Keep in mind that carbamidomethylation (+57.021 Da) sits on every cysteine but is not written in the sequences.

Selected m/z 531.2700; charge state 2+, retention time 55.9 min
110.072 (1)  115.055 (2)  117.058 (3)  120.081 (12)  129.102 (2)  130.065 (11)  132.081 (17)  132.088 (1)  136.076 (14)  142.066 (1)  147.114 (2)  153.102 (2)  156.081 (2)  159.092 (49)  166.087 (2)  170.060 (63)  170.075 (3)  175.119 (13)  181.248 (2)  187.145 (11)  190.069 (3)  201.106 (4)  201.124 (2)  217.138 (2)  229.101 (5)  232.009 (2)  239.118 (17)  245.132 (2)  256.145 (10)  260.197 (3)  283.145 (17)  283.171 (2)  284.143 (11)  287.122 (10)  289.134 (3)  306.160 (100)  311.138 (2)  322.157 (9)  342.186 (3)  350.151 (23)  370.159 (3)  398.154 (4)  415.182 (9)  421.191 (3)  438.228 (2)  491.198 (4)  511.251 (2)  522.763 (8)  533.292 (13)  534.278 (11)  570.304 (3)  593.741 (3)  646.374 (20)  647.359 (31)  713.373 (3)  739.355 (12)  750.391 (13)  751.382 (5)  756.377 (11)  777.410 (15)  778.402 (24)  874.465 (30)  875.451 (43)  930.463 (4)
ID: WPMLLN(deam)MR (99%)
Modified residues: deamidation on N6; Precursor mass error: +5.3 ppm; Source protein: Ran-binding protein 6 (RANBP6, O60518); Residues: 916-923; Taxon: Homo sapiens; Observed mass: 1060.525 Da
Explained peaks:
175.12,y1
306.16,y2
421.19,y3
534.28,y4
647.36,y5
778.40,y6
875.45,y7
438.23,y7++
284.14,b2
415.18,b3
756.38,b6
289.13,y2-NH3
739.36,b6-NH3
256.15,a2
522.76,p-NH3++
201.11,PM-CO internal
217.14,ML-CO internal
229.10,PM internal
245.13,ML internal
342.19,PML internal
159.09,W immonium

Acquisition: Source organism: Homo sapiens. The protein sample was treated with trypsin for digestion. Ion dissociation was performed by HCD.